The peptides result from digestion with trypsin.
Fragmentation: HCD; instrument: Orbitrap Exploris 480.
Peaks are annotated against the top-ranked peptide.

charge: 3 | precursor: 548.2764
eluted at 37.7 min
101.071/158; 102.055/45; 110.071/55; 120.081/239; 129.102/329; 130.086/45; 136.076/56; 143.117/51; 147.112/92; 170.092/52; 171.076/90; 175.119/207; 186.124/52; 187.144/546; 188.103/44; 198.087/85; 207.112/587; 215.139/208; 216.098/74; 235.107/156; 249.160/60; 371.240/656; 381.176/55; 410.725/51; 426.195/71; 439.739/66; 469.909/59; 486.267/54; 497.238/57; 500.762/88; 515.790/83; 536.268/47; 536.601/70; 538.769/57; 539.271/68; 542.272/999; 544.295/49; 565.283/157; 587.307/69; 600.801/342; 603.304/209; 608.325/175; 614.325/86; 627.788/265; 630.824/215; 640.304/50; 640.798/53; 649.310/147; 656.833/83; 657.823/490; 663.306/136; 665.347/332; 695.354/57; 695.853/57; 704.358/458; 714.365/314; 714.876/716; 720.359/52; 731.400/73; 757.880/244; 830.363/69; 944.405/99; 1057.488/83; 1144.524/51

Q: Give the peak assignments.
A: 101.071 a1; 102.055 immonium E; 175.119 y1; 186.124 y3++; 188.103 a2; 198.087 b2-H2O; 216.098 b2; 371.240 y3; 426.195 b4-NH3; 486.267 y4; 497.238 b5-NH3; 500.762 y8++; 542.272 prec-H2O+++; 565.283 y9++; 600.801 y10++; 614.325 y5; 627.788 b11-H2O++; 649.310 y11-NH3++; 657.823 y11++; 714.365 y12++; 757.880 y13++

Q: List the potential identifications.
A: QSLNAERTEQDPVR (confidence 0.99)

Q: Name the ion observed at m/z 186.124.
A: You are looking at y3++ at m/z 186.124, which corresponds to the last 3 residues (PVR), charge 2+.

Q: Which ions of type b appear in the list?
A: b2.

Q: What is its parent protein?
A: non-reducing end alpha-L-arabinofuranosidase (DWX27_15865, A0A3E4KYI9, Bacteroides intestinalis), residues 180 to 193 (shared; other genes: 7).